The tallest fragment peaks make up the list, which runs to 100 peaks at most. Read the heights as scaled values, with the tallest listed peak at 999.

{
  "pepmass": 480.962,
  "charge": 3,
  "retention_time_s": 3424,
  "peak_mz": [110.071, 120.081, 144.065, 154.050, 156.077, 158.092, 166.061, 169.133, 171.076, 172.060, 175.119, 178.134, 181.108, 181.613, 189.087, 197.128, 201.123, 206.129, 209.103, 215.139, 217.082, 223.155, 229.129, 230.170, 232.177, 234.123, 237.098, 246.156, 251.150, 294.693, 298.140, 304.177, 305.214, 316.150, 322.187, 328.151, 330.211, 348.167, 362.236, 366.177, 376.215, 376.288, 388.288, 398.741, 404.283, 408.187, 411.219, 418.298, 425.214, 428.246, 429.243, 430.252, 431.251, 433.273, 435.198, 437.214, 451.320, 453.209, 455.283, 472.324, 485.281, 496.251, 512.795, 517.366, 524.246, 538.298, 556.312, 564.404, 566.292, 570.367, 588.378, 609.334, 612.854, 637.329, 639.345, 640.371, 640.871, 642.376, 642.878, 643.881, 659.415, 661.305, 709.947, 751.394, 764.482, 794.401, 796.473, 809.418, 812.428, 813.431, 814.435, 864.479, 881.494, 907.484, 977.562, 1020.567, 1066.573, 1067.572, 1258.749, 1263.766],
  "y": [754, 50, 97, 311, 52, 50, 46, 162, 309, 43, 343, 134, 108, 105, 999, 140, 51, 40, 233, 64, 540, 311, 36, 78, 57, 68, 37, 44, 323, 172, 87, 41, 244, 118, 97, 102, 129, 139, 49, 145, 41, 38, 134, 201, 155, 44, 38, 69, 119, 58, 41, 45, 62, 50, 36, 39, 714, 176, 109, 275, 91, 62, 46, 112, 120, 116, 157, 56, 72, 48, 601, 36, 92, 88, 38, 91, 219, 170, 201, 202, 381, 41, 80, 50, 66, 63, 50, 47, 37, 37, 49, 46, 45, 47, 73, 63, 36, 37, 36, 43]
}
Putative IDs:
1. [TMTpro]-VLITTDLLAR plus a sodium ion in place of a proton (+21.982 Da), site not determined | 0.40
2. something unlisted | 0.60
Labelled peaks:
y1	175.119
y4	472.324
tag ion	305.214
b1	404.283
b2	517.366
y7-NH3	794.401
y9-NH3	1020.567
y1-NH3	158.092
y8-NH3	907.484
y2	246.156
a1	376.288
y5	609.334
y2-NH3	229.129

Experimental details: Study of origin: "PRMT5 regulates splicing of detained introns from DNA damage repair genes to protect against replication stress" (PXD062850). The sample under study is from Homo sapiens. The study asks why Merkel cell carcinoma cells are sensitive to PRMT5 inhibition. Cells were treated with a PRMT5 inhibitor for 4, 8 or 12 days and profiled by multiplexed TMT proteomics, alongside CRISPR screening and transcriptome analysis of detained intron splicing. Conditions of this sample: material: Merkel cell carcinoma cells. Digest: trypsin. Instrument: Orbitrap Eclipse (fragmentation by HCD).